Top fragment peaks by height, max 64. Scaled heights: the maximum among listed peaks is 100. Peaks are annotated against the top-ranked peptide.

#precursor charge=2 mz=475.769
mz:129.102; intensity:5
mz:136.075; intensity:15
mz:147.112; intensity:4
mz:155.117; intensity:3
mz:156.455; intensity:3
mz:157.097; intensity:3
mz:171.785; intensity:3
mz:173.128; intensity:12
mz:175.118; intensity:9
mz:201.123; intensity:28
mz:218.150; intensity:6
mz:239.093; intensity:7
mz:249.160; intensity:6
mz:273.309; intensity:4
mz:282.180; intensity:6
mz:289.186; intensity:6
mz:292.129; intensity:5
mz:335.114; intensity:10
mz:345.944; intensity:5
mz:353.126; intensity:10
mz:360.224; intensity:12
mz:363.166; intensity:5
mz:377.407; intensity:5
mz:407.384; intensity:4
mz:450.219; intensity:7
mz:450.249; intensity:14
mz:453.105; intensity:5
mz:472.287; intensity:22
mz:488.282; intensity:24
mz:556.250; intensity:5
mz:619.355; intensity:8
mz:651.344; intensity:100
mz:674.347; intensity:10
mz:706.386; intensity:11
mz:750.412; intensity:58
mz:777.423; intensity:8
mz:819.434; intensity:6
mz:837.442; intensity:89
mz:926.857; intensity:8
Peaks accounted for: 129.10 -> y1-H2O; 136.08 -> imm Y; 147.11 -> y1; 173.13 -> a2; 201.12 -> b2; 218.15 -> y2; 282.18 -> b3-H2O; 289.19 -> y3; 292.13 -> YQ internal; 360.22 -> y4; 363.17 -> YQA internal; 488.28 -> y5; 651.34 -> y6; 750.41 -> y7; 819.43 -> y8-H2O; 837.44 -> y8
Candidates, best first:
1) LSVYQAAAK (confidence 0.99)
Monoisotopic mass: 949.5233 Da | Share of listed intensity explained: 69% | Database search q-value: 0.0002 | Precursor neutral mass: 949.523 Da

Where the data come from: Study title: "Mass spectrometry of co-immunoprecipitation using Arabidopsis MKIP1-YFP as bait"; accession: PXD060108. organism=Arabidopsis thaliana. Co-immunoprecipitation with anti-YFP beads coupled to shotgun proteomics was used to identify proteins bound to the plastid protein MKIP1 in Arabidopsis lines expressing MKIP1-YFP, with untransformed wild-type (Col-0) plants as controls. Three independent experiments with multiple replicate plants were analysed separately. The sample: strain: Col-0; extract: anti-YFP co-immunoprecipitate. The proteins had been digested by trypsin. Source instrument: Q Exactive. Charge deconvolution was applied to those fragments whose charge was readable.